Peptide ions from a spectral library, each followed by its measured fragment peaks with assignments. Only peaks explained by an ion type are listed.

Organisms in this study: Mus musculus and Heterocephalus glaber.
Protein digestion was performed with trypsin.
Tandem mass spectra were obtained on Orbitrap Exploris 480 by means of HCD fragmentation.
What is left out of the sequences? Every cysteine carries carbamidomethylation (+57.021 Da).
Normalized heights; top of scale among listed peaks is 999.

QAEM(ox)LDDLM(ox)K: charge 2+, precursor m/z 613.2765
(129.103,545) [y_1-H2O]
(130.087,259) [y_1-NH3]
(147.113,447) [y_1]
(172.109,487) [a_2]
(182.093,267) [b_2-H2O]
(183.077,382) [b_2-NH3]
(230.151,253) [y_2-CH4SO]
(259.076,228) [int. EM(ox)-H2O]
(277.086,355) [int. EM(ox)]
(294.149,664) [y_2]
(311.136,303) [b_3-H2O]
(312.120,587) [b_3-NH3]
(343.234,369) [y_3-CH4SO]
(407.233,463) [y_3]
(458.260,312) [y_4-CH4SO]
(459.155,999) [b_4-NH3]
(522.259,587) [y_4]
(604.269,751) [prec-H2O^2]
(637.287,955) [y_5]
(686.372,529) [y_6-CH4SO]
(750.368,893) [y_6]
(801.310,688) [b_7-H2O]
(833.406,427) [y_7-CH4SO]
(897.397,290) [y_7]
(914.387,394) [b_8-H2O]
(962.450,485) [y_8-CH4SO]
(1026.450,300) [y_8]
Confidence: 0.99